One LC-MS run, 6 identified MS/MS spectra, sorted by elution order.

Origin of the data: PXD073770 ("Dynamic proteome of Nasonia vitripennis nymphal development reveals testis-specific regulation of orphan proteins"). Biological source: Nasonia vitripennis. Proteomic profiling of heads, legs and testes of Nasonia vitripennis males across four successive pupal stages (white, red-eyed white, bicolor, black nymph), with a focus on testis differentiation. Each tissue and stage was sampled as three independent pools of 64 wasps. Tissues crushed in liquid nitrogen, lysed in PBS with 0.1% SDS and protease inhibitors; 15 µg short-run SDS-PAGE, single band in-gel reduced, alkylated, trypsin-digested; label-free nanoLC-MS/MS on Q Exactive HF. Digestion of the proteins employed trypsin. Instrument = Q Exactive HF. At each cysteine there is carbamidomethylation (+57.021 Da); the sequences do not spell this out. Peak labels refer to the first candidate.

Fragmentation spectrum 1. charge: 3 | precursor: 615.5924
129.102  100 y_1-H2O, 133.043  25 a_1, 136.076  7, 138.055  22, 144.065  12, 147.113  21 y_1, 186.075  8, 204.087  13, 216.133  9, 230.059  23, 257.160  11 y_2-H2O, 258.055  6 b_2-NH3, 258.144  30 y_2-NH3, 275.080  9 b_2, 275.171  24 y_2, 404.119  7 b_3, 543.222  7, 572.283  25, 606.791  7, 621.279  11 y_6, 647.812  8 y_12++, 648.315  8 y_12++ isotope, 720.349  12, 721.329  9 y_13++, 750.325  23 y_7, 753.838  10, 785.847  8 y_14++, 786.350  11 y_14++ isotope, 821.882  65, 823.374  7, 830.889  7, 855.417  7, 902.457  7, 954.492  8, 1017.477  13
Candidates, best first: {"CNEM(ox)SESLKESGSDQK": 0.90}
Elemental formula: C70H117N21O33S2
Share of listed intensity explained: 53%
Cleavages seen: 7 of 15
Observed mass: 1843.755 Da
Order taken from the database: C1-N2, S5-K9, S11-D14

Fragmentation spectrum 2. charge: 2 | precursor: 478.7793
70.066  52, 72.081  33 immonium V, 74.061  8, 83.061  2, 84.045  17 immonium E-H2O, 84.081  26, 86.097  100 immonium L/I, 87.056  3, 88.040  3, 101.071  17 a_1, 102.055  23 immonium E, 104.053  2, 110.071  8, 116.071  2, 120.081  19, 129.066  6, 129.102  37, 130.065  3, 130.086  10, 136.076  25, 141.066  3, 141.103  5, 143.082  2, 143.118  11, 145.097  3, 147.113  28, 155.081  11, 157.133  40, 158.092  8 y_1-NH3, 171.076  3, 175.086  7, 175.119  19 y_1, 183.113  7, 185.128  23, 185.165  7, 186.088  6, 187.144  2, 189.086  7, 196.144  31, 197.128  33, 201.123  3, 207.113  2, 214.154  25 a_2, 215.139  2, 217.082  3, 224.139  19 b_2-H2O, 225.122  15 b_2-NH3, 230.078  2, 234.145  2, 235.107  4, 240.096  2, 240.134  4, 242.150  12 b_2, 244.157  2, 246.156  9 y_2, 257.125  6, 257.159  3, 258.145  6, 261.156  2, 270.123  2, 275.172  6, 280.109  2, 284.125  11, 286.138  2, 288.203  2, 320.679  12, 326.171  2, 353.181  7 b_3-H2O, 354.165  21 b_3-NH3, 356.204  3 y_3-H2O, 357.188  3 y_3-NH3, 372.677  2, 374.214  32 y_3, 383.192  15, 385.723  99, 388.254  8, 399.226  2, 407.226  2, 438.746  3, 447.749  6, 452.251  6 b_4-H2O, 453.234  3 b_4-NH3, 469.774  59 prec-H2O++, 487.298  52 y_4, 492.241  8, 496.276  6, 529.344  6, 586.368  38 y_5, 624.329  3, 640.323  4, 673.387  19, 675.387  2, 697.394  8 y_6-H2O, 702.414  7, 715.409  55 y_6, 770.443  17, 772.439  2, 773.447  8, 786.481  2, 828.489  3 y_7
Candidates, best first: {"QLEVIQAR": 0.99}
Elemental formula: C41H73N13O13
Share of listed intensity explained: 44%
Cleavages seen: 7 of 7
Observed mass: 955.544 Da
Order taken from the database: none

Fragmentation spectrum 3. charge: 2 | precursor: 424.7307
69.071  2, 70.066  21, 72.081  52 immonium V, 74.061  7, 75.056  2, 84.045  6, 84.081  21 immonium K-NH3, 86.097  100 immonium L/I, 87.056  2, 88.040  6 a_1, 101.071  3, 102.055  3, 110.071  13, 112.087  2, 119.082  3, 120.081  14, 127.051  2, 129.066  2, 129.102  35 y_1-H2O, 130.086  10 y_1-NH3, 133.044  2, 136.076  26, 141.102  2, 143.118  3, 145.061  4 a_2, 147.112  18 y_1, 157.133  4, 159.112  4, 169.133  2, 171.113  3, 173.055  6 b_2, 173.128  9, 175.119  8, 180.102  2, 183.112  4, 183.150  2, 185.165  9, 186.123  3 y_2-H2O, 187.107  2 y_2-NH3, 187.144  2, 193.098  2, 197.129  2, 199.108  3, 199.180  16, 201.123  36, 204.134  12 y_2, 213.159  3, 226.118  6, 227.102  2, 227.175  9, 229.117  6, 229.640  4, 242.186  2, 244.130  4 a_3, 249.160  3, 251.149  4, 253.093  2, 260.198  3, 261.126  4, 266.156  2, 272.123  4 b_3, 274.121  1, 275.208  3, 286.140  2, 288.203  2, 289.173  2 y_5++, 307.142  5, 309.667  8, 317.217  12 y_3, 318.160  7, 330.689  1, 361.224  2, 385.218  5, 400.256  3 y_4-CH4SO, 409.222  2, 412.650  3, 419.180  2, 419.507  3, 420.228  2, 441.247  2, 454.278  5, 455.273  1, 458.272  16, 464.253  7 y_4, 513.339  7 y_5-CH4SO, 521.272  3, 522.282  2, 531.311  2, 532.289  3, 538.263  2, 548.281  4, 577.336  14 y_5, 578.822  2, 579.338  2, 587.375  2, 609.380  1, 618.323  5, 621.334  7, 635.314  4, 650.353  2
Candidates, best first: {"DGVIM(ox)LGK": 0.99}
Elemental formula: C36H65N9O12S
Share of listed intensity explained: 46%
Cleavages seen: 6 of 7
Observed mass: 847.447 Da
Order taken from the database: D1-G2

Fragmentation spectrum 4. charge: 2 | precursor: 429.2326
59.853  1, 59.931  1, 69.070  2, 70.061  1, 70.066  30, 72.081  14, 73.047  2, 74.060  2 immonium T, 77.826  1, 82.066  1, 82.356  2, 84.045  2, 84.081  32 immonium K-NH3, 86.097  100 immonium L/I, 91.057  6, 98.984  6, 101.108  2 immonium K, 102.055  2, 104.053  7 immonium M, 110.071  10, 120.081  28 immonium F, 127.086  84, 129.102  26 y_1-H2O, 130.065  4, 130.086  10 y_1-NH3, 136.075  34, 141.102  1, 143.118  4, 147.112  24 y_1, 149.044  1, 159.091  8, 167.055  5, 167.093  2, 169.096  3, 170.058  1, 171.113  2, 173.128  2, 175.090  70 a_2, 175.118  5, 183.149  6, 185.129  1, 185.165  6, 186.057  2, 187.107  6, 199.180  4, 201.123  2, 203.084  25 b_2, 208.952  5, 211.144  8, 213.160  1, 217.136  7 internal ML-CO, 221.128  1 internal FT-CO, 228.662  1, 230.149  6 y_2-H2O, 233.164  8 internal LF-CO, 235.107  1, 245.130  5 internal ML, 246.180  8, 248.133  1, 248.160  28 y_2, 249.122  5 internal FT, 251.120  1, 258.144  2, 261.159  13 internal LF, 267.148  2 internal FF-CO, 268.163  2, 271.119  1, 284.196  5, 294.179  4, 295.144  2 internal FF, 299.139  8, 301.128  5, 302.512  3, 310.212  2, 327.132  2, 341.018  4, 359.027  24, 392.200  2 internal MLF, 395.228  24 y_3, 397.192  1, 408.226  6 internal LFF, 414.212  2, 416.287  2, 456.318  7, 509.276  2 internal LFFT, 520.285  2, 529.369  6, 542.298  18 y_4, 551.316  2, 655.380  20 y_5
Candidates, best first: {"AMLFFTK": 0.99}
Elemental formula: C42H64N8O9S
Share of listed intensity explained: 56%
Cleavages seen: 5 of 6
Observed mass: 856.451 Da
Order taken from the database: A1-M2

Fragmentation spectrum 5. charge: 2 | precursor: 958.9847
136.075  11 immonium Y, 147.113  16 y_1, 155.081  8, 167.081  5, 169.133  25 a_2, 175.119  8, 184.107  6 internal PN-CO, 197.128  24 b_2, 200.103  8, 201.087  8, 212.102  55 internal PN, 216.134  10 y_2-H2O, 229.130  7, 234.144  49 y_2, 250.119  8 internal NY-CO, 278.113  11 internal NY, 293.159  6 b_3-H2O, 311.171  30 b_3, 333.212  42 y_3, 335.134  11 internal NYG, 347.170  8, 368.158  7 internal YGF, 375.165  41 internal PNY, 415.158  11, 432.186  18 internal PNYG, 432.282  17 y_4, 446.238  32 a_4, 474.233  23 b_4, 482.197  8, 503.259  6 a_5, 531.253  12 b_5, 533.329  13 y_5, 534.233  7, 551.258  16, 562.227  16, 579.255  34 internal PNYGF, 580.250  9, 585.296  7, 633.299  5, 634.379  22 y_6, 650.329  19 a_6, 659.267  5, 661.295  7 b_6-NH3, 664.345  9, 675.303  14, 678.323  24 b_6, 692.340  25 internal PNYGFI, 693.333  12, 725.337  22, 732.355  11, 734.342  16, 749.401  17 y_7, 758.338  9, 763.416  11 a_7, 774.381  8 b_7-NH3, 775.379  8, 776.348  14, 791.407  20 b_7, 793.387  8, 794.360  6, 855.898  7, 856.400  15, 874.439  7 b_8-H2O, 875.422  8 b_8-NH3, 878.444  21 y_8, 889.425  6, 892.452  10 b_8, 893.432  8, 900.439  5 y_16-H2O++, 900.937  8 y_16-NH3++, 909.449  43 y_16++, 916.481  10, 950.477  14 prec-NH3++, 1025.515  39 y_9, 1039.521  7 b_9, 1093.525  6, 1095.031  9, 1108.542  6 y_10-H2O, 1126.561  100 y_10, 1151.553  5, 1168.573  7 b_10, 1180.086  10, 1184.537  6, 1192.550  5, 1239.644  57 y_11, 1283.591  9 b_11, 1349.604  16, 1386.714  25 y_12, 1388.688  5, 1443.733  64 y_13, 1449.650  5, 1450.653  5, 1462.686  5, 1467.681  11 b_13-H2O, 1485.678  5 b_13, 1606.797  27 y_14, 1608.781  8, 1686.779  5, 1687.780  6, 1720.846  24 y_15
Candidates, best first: {"VPNYGFITFEDTTVVSK": 0.99}
Elemental formula: C89H133N19O28
Share of listed intensity explained: 74%
Cleavages seen: 16 of 16
Observed mass: 1915.955 Da
Order taken from the database: none
Likely co-fragmented peptide: GAAEGQGLGNAFLSHISACDAIFHLCR, 3+, precursor 958.13. Ions: 175.12 is y_1, 200.10 is b_3, 732.36 is y_5, 916.48 is y_7, 1349.60 is y_11, 1462.69 is y_12, 1686.78 is y_14

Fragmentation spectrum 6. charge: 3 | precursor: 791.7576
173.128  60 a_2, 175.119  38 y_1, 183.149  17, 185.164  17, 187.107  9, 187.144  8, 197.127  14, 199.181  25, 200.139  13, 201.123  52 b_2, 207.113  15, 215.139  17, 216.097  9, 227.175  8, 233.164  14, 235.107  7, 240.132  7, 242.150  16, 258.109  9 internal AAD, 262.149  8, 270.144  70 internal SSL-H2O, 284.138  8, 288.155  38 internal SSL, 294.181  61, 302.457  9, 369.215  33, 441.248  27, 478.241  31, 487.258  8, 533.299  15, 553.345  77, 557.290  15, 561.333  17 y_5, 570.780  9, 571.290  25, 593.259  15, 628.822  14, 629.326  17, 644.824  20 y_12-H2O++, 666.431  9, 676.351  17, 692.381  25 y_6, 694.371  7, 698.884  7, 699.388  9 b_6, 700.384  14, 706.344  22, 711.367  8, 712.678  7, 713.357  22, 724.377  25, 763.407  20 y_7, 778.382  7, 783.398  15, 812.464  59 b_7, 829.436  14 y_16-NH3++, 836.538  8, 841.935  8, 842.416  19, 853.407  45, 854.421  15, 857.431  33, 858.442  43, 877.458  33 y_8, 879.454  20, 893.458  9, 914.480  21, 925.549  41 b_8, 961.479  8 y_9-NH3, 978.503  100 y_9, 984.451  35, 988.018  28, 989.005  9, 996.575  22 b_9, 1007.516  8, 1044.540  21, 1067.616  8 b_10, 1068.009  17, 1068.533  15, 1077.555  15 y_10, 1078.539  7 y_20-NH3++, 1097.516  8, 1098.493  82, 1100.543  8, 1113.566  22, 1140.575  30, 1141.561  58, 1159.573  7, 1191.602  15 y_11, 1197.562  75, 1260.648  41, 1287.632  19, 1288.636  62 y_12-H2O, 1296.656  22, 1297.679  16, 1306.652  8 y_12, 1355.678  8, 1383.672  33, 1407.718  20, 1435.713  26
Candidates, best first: {"SLRNDLLIAADNVTNAMSSLVR": 0.99}
Elemental formula: C99H173N31O34S
Share of listed intensity explained: 32%
Cleavages seen: 14 of 21
Observed mass: 2372.251 Da
Order taken from the database: S1-L2, R3-L6, S18-V21